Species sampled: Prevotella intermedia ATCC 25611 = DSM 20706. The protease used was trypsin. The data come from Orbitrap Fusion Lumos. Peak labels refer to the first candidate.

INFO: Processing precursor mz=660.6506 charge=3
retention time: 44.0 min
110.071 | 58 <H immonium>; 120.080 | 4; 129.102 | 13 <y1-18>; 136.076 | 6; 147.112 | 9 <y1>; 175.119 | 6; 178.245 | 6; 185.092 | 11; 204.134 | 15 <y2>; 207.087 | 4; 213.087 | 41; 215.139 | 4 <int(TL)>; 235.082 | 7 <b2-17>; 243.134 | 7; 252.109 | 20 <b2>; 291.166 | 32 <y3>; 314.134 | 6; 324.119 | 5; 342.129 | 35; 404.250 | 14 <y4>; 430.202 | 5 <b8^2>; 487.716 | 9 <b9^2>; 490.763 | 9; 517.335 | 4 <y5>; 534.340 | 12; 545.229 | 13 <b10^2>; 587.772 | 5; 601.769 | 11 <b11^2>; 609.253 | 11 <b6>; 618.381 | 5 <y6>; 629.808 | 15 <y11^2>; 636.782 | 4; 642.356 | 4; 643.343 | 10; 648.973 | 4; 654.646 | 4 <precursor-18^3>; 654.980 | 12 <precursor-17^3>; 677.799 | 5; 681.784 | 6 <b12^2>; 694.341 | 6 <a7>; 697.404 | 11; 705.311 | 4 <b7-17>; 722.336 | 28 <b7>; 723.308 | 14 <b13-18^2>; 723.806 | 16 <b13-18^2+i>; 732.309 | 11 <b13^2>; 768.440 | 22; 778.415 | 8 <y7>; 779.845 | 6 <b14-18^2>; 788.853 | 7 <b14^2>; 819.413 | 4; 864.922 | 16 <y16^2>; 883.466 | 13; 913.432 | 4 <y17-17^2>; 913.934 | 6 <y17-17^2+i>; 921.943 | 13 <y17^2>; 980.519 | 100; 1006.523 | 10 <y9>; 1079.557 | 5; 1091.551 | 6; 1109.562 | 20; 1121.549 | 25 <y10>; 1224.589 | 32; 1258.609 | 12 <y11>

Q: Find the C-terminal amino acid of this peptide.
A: Lysine, i.e. K.

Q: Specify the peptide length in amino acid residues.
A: Peptide length = 18 residues.

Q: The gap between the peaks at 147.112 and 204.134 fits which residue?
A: A difference of 57.022 is observed; it matches glycine (G), residue mass 57.021.

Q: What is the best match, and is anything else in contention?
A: HNGGGWLHDDLC[+57.0215]TLLSGK
Confidence in the match: confident

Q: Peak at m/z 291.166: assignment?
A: The peak at m/z 291.166 is assigned to y3, which represents the last 3 residues (SGK), charge 1+.

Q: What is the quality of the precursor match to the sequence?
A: The m/z should be 660.6513 in theory, so the error is -1.0 ppm.